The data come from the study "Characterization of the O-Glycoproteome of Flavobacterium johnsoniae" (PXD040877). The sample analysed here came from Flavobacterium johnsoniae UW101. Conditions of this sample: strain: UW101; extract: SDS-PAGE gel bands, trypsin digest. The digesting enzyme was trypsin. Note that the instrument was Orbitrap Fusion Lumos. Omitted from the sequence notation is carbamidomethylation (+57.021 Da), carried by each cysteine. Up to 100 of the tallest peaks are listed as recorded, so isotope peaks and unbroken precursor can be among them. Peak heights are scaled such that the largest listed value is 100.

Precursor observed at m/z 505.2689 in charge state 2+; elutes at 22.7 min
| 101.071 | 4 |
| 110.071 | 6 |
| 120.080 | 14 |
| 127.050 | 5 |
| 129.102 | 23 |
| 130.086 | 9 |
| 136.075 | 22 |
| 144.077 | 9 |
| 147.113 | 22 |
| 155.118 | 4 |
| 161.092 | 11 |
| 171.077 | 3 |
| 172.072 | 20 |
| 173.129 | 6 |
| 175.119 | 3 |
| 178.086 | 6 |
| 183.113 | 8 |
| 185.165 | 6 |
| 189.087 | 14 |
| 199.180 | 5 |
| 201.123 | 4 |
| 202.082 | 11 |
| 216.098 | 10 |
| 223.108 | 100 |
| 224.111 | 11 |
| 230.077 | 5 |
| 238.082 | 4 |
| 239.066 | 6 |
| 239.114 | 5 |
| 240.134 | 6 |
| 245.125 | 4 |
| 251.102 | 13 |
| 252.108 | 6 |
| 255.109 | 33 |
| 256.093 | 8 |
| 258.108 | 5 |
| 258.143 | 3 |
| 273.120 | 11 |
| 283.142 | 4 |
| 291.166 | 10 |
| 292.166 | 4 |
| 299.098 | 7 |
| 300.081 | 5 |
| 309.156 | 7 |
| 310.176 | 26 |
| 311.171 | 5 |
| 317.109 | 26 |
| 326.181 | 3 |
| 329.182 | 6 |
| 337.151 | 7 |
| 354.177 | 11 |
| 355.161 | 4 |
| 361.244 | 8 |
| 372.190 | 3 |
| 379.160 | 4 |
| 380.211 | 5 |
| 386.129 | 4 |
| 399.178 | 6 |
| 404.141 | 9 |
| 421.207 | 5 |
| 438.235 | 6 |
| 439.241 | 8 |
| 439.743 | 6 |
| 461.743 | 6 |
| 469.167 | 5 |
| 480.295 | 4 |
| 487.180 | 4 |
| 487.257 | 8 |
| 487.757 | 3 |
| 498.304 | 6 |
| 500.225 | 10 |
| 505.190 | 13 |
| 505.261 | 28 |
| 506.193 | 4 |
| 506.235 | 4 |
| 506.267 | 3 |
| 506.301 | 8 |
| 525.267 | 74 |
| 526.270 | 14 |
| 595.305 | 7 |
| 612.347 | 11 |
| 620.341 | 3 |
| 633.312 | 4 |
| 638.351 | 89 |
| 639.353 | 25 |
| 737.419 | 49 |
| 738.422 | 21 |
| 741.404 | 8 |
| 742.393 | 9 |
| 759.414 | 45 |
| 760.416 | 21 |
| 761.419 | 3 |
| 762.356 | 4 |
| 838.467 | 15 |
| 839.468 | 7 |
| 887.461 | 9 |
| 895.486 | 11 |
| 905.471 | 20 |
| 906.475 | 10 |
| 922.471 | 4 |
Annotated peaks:
immonium Q	101.071
y1-18	129.102
y1-17	130.086
immonium Y	136.075
a2	144.077
y1	147.113
b2	172.072
int(TV-28)	173.129
int(TV-18)	183.113
int(TV)	201.123
int(SQ)	216.098
int(GTV-18)	240.134
a3	245.125
b3-18	255.109
b3-17	256.093
int(GTV)	258.143
b3	273.120
y2-18	292.166
y2	310.176
int(ISQ-18)	311.171
int(ISQ)	329.182
b4-18	354.177
b4-17	355.161
b4	372.190
int(SQY)	379.160
y3-17	421.207
y3	438.235
y8-18(2+)	439.241
y8-18(2+)+i	439.743
y4	525.267
y4+i	526.270
y5-18	620.341
y5	638.351
y5+i	639.353
y6	737.419
y6+i	738.422
y7	838.467
y7+i	839.468
y8	895.486
Proposed peptide: NGTVISQYK
Probability: 0.99
Modifications: none; Molecular formula: C44H72N12O15; Bonds covered: 8 of 8; From protein: Cell wall anchor protein (Fjoh_3297, A5FEQ4); Position in protein: 436-444; Neutral mass: 1008.523 Da